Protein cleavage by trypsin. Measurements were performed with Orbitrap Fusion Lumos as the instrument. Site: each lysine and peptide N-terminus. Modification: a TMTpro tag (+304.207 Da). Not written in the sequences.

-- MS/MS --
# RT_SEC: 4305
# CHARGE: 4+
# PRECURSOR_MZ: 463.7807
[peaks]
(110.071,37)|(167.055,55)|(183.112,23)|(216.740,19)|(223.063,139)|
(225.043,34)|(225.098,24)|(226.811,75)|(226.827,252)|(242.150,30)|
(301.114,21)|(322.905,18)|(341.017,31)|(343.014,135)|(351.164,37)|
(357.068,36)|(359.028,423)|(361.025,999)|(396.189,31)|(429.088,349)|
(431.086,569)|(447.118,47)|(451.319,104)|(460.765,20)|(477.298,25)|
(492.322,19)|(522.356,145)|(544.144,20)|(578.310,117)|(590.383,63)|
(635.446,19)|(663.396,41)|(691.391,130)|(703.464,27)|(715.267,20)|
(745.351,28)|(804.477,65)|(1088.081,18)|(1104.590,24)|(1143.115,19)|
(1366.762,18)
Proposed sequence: ESGIIQGDLIAK (0.90)
Mods: only the fixed ones
Theoretical neutral mass: 1851.0963 Da
Error: -1.4 ppm
Backbone bonds with an ion: 7 of 11
Neutral mass: 1851.094 Da
Order taken from the database: E1-G3, Q6-D8
Peak assignments: 451.319 -> y1, 522.356 -> y2, 635.446 -> y3, 578.310 -> b3, 691.391 -> b4, 804.477 -> b5, 1104.590 -> b8, 663.396 -> a4